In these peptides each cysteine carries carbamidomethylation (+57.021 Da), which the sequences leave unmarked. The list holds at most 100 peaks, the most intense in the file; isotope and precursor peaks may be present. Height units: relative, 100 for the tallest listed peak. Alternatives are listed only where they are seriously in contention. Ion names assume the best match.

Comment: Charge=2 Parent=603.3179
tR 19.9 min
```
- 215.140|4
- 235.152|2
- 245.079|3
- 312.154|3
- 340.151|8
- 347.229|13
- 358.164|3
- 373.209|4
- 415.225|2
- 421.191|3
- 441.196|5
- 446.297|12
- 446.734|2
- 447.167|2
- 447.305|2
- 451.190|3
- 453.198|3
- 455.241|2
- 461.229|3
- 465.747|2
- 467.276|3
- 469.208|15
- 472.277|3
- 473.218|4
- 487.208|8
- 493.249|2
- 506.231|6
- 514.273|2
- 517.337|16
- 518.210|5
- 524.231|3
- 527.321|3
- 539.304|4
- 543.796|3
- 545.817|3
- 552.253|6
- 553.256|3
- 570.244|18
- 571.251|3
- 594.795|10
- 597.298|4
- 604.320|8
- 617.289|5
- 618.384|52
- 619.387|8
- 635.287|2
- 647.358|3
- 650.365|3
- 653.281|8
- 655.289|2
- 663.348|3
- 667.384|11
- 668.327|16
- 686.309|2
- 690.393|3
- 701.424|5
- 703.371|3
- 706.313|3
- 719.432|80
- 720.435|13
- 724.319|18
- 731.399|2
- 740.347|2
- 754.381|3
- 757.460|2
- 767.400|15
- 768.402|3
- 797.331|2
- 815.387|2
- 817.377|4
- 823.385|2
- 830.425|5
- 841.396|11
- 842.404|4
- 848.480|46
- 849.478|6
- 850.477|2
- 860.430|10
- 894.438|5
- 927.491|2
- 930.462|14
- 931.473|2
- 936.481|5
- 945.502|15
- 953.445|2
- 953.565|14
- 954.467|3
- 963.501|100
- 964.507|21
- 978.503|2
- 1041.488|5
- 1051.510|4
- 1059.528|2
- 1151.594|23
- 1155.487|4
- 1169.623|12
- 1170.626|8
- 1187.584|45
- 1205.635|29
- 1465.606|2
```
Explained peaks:
| m/z | ion |
|---|---|
| 215.140 | a2 |
| 245.079 | DE internal |
| 340.151 | b3-H2O |
| 347.229 | y3 |
| 358.164 | b3 |
| 373.209 | TTAV internal |
| 446.297 | y4 |
| 487.208 | b4 |
| 517.337 | y5 |
| 570.244 | b5-H2O |
| 571.251 | b5-H2O iso1 |
| 594.795 | parent-NH3^2+ |
| 618.384 | y6 |
| 619.387 | y6 iso1 |
| 701.424 | y7-H2O |
| 719.432 | y7 |
| 720.435 | y7 iso1 |
| 841.396 | b8-H2O |
| 842.404 | b8-H2O iso1 |
| 848.480 | y8 |
| 849.478 | y8 iso1 |
| 850.477 | y8 iso2 |
| 945.502 | y9-H2O |
| 954.467 | b9-H2O |
| 963.501 | y9 |
| 964.507 | y9 iso1 |
| 1059.528 | b10 |
| 1205.635 | parent |
Shortlist:
- ELDETTAVLSK 99%
Precursor mass error: +2.1 ppm | Explained intensity: 56% | Cleavages seen: 8 of 10 | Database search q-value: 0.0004 | From protein: Synaptobrevin protein (AM587_10014908, W2HFU5) | Residues: 146-156 | Neutral mass: 1204.621 Da | Residues whose order the peaks leave open: E1-L2, L9-S10

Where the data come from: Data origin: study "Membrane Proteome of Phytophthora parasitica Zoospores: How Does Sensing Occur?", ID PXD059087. Species sampled: Phytophthora nicotianae. The sample: material: zoospore flagella membrane fraction; time: zoospore stage; medium: V8 liquid medium, then 2% water agar for 7 days, zoospores released in water; extract: membrane-enriched (Mem-PER), SDS-PAGE gel band in-gel tryptic digest. The digestion used trypsin. Spectra were acquired on timsTOF Pro.